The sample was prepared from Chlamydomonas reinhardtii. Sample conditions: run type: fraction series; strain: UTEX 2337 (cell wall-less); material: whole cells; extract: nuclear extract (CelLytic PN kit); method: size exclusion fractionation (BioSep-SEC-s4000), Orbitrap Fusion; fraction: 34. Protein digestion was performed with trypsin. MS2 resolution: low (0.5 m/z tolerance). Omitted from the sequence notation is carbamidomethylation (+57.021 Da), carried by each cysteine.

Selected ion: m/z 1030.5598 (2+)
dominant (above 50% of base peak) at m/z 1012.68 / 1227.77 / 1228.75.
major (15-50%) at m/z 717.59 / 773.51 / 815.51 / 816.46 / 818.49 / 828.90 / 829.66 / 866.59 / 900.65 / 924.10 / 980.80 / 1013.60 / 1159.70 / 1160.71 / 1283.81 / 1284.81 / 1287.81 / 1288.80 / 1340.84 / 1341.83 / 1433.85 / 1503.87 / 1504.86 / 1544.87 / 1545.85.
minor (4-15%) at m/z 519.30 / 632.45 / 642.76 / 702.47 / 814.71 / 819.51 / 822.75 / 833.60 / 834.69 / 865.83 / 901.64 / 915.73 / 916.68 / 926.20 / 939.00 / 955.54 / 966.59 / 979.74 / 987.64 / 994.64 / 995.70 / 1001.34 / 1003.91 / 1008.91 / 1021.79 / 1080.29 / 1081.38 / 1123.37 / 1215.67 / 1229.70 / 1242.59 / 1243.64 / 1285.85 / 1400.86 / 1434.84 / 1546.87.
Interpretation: TQLTLYLPDDDVGAILGKK, highly likely, 90%
Chemical formula: C93H154N22O30
Monoisotopic mass: 2059.1201 Da
Precursor mass error: -7.3 ppm
Share of listed intensity explained: 26%
Backbone bonds with an ion: 4 of 18
Species: Chlamydomonas reinhardtii
What each peak is: 702.47 -> b6-18; 815.51 -> b7-18; 833.60 -> b7; 900.65 -> y9; 1021.79 -> p-18(2+); 1227.77 -> y12; 1228.75 -> y12+i; 1340.84 -> y13; 1341.83 -> y13+i; 1503.87 -> y14; 1504.86 -> y14+i